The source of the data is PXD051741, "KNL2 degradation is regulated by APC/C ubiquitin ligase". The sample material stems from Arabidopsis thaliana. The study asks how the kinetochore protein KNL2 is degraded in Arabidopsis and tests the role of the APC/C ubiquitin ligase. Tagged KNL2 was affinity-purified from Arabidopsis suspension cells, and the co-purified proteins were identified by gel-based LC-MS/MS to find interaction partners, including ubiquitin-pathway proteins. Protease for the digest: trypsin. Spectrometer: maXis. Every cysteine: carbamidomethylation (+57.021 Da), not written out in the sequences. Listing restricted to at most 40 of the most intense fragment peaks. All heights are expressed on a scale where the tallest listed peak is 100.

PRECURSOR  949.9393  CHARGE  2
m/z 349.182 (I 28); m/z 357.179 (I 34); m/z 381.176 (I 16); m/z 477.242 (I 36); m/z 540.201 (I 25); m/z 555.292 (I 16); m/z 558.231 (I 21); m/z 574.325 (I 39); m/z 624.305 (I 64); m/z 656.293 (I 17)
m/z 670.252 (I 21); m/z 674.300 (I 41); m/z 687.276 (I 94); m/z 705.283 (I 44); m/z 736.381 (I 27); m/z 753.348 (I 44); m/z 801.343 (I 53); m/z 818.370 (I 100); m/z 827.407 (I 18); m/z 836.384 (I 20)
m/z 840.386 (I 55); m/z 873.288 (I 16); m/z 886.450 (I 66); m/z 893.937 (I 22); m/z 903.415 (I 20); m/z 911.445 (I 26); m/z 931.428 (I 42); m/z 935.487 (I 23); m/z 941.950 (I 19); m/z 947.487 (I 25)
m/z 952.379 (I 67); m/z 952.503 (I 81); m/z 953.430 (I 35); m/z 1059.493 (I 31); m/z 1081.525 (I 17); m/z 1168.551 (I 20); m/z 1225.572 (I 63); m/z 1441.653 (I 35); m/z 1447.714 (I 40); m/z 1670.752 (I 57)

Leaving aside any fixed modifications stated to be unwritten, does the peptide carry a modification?
The answer is no.

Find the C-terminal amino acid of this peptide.
That is arginine (R).

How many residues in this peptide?
Residues: 17.

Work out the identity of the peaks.
y5 624.305, y11 1225.572, y7 840.386, y6 753.348, b6 674.300, y4 477.242, y13 1441.653, b3 357.179, b10 1059.493, y3 349.182, y10 1168.551, y15 2+ 836.384, y9 1081.525, b6-H2O 656.293

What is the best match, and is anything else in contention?
VQETSEGSQLSEFQSSR
Posterior probability: 99%

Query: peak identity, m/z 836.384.
m/z 836.384, ion y15 2+, the last 15 residues (ETSEGSQLSEFQSSR), charge 2+.

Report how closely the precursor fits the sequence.
Calculated m/z: 949.9400; error: -0.7 ppm.

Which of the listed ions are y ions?
y3, y4, y5, y6, y7, y9, y10, y11, y13 and y15.

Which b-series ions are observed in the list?
b3, b6 and b10.